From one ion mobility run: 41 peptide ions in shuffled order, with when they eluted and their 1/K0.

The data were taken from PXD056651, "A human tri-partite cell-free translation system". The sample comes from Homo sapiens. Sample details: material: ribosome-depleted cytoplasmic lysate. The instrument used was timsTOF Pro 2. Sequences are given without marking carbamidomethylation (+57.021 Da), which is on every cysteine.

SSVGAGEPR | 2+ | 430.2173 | 10.6 min | 0.741
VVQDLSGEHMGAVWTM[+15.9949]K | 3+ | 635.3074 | 57.4 min | 0.890
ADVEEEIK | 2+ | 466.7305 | 25.7 min | 0.792
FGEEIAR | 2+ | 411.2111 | 29.8 min | 0.751
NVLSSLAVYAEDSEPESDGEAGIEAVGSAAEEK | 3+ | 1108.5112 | 98.7 min | 1.191
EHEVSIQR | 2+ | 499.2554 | 13.6 min | 0.813
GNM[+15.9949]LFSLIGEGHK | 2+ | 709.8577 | 68.0 min | 1.016
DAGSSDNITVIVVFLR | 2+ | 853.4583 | 105.0 min | 1.058
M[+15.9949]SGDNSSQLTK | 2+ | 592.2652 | 10.4 min | 0.876
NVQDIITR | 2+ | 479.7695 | 41.0 min | 0.811
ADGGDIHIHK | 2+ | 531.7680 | 11.6 min | 0.817
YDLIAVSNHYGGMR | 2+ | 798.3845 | 60.6 min | 1.087
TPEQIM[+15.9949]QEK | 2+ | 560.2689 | 14.8 min | 0.875
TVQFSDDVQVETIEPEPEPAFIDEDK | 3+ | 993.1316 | 91.9 min | 1.040
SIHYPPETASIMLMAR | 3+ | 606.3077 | 77.1 min | 0.913
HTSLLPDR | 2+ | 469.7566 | 26.5 min | 0.813
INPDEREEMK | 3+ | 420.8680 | 15.6 min | 0.745
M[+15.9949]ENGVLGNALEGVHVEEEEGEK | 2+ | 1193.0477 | 67.0 min | 1.247
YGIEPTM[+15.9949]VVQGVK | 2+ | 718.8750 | 61.7 min | 1.000
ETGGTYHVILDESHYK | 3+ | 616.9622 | 44.4 min | 0.868
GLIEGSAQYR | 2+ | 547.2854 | 36.4 min | 0.879
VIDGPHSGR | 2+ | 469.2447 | 9.6 min | 0.794
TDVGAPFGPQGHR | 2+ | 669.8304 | 34.1 min | 0.941
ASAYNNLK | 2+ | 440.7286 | 15.9 min | 0.783
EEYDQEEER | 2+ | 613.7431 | 12.9 min | 0.918
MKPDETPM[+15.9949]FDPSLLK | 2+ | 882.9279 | 68.7 min | 1.116
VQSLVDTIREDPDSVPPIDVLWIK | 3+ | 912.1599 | 104.3 min | 1.003
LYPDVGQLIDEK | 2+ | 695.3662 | 78.3 min | 0.970
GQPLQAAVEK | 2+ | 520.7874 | 29.0 min | 0.838
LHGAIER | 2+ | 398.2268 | 15.9 min | 0.767
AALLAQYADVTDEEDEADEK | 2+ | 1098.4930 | 70.9 min | 1.218
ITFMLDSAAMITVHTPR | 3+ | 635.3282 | 90.7 min | 0.902
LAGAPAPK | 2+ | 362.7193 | 17.3 min | 0.700
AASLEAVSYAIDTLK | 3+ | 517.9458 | 91.7 min | 0.817
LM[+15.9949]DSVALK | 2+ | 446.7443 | 32.6 min | 0.803
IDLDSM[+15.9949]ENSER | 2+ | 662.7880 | 28.3 min | 0.927
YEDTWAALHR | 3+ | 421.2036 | 44.2 min | 0.741
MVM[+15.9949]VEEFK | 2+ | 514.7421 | 46.9 min | 0.825
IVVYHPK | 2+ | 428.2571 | 20.4 min | 0.786
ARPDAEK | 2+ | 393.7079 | 2.6 min | 0.778
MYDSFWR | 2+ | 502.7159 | 63.1 min | 0.809